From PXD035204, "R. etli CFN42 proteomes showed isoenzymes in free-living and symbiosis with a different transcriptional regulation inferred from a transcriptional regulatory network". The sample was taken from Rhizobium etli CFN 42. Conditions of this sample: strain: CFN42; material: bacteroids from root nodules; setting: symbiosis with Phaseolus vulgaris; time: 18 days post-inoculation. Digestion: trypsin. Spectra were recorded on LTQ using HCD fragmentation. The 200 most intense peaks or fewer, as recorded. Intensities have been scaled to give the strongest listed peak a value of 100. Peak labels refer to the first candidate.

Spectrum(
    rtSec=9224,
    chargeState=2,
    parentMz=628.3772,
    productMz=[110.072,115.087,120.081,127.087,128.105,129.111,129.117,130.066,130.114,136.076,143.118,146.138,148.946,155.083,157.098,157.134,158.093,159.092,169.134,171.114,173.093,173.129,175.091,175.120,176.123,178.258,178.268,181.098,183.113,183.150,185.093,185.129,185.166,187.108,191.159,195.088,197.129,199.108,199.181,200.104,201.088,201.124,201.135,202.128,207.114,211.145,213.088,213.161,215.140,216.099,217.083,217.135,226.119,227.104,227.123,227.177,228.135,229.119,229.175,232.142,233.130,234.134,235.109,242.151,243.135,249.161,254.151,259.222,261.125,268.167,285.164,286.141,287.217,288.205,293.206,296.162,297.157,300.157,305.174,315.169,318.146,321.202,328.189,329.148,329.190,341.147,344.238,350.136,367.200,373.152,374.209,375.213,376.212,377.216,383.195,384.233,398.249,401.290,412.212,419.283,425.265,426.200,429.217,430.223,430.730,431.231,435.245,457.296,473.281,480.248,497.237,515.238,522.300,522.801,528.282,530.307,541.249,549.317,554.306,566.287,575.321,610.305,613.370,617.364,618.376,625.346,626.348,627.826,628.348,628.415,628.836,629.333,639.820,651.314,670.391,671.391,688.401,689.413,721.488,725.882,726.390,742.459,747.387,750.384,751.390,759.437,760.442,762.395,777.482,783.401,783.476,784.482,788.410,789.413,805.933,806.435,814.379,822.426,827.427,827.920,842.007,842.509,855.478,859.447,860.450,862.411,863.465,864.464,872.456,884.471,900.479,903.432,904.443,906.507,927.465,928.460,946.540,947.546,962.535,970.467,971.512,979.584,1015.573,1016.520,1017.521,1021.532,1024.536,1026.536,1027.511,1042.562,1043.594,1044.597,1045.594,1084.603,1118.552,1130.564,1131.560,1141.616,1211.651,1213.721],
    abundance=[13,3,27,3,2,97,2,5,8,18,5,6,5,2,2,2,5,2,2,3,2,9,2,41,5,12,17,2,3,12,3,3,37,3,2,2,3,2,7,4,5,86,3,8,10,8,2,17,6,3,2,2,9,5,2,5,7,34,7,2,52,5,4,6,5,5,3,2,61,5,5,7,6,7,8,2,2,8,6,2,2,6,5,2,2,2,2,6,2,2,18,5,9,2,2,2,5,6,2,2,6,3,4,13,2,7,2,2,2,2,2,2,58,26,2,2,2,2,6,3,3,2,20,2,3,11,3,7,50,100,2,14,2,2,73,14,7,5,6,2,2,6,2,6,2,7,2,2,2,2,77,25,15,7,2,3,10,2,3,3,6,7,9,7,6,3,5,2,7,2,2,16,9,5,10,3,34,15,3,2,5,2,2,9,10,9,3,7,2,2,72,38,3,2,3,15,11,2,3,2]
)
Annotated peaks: y1 = 175.12 | y2 = 288.21 | y3 = 401.29 | y5 = 613.37 | y6 = 670.39 | y7 = 783.48 | y8 = 946.54 | y9 = 1043.59 | y9 2+ = 522.30 | b2 = 213.16 | b4 = 473.28 | y1-NH3 = 158.09 | a2 = 185.17 | internal-LGP = 268.17 | internal-PYL = 374.21 | internal-LGPD = 383.20 | internal-PYLG = 431.23 | internal-PYLGP = 528.28 | immonium Y = 136.08 | y1 M+1 = 176.12 | internal-PYL M+1 = 375.21 | y9 2+ M+1 = 522.80 | y6 M+1 = 671.39 | y7 M+1 = 784.48 | y8 M+1 = 947.55 | y9 M+1 = 1044.60 | y9 M+2 = 1045.59
Putative peptide: IVPYLGPDLLR
Confidence in the match: very strong, 99%
Formula: C60H98N14O15
Monoisotopic mass: 1254.7336 Da
Matched intensity: 33%
Bond coverage: 8 of 10
Order not shown by the fragments: I1-V2, P7-D8